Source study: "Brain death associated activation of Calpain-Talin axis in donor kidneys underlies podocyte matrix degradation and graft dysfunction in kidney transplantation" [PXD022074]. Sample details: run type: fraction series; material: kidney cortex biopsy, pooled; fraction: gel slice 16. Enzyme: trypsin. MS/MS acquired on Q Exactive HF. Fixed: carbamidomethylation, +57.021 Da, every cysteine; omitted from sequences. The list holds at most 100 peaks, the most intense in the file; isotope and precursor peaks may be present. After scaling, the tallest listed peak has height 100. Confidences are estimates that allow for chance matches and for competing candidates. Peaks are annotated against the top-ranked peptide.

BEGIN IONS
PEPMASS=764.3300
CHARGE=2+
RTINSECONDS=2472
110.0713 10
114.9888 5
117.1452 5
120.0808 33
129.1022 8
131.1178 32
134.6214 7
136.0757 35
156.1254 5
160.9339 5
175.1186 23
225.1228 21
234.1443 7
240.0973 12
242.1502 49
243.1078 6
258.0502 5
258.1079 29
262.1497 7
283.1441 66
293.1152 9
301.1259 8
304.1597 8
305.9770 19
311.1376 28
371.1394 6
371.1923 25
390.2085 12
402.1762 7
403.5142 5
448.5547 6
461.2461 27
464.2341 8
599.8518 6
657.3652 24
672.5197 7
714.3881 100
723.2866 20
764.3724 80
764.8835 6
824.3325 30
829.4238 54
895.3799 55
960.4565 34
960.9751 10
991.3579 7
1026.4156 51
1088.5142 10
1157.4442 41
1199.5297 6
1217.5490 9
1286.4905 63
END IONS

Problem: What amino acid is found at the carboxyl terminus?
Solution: R (arginine).

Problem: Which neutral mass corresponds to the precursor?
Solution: Mass (neutral) 1526.645 Da, computed as (m/z − 1.00728) × 2.

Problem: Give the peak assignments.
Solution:
y1+	175.12
b2-NH3+	225.12
b2+	242.15
y2+	304.16
b3+	371.19
y5+	723.29
y6+	824.33
y7+	895.38
y8+	1026.42
y9+	1157.44
y10+	1286.49

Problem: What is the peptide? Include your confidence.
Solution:
- LQEMMATMCQER [very likely, 90%]